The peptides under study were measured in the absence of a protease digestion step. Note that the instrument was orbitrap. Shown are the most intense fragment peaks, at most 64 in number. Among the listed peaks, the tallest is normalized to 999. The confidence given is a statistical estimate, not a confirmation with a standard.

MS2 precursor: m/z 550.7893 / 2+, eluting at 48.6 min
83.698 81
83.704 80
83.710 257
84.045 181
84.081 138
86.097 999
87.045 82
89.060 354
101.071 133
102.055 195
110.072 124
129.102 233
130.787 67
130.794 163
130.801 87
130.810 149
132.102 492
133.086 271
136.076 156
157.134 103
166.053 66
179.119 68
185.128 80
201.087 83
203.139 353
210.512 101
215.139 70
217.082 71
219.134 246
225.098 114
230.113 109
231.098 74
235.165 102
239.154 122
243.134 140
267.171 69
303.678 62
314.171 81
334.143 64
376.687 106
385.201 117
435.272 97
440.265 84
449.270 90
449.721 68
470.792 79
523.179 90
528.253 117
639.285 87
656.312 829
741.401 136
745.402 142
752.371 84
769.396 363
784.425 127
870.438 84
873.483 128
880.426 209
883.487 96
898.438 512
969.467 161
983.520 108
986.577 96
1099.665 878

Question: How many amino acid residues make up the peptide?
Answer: A total of 9 residues.

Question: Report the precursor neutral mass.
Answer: A neutral mass of 1099.564 Da follows from (m/z − 1.00728) × 2.

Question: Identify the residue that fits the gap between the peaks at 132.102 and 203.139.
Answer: Measured gap 71.037 versus residue mass 71.037: a match to alanine (A).

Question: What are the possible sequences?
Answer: QRDQQLEAL, high

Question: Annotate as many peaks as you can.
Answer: [(86.097, "immonium L/I"), (656.312, "b5+"), (898.438, "b7+"), (132.102, "y1+"), (769.396, "b6+"), (203.139, "y2+"), (880.426, "b7-H2O+"), (102.055, "immonium E"), (84.045, "immonium E-H2O"), (969.467, "b8+"), (243.134, "internal LE"), (741.401, "a6+"), (101.071, "a1+"), (385.201, "b6++"), (528.253, "b4+"), (376.687, "b6-NH3++"), (639.285, "b5-NH3+"), (870.438, "a7+"), (752.371, "b6-NH3+"), (201.087, "internal EA"), (314.171, "y3-H2O+"), (185.128, "y2-H2O+"), (215.139, "internal LE-CO"), (449.721, "b7++")]